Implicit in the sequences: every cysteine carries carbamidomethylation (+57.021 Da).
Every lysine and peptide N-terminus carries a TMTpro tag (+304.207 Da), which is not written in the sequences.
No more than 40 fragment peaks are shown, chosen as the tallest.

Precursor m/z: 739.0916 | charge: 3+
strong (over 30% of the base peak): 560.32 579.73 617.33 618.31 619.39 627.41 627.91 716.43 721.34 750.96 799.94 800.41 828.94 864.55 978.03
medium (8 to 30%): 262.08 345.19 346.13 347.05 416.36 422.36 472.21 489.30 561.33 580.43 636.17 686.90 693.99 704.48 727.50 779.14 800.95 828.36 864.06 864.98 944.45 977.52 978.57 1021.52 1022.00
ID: VSPAALVDTLDLVGAQVSR
Certainty: 99%
Alternatives: n/a
PTMs: only the fixed ones | Monoisotopic mass: 2214.2544 Da | Error: -0.7 ppm | Intensity explained: 54% | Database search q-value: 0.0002 | Protein match: Mycothiol-dependent maleylpyruvate isomerase metal-binding domain-containing protein (KY5_2184, A0A291Q6G9) | Residues: 105-123 | Species: Streptomyces formicae | Observed mass: 2214.253 Da | Residues the ladder does not order: V1-A4, A5-L6, V7-L10, Q16-V17
Assigned peaks:
| m/z | ion |
|---|---|
| 262.08 | y(2) |
| 489.30 | y(4) |
| 560.32 | y(5) |
| 617.33 | y(6) |
| 716.43 | y(7) |
| 944.45 | y(9) |
| 686.90 | y(13)(2+) |
| 779.14 | y(15)(2+) |
| 693.99 | b(11)(2+) |
| 800.41 | b(13)(2+) |
| 828.94 | b(14)(2+) |
| 864.06 | b(15)(2+) |
| 978.03 | b(17)(2+) |
| 1021.52 | b(18)(2+) |
| 627.41 | b(10)-H2O(2+) |
| 579.73 | y(11)(2+) or b(9)(2+) |
| 561.33 | y(5) M+1 |
| 618.31 | y(6) M+1 |

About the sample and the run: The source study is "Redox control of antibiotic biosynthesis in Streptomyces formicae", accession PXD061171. The sample is from Streptomyces formicae. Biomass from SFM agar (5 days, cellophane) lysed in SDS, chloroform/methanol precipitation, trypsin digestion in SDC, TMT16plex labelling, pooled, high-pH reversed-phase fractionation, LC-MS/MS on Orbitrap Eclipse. Sample conditions: material: whole-cell biomass; medium: SFM agar; time: 5 days growth. Enzyme used for proteolysis: trypsin. Recorded with CID fragmentation (instrument: Orbitrap Eclipse). Fragment tolerance: 0.5 m/z.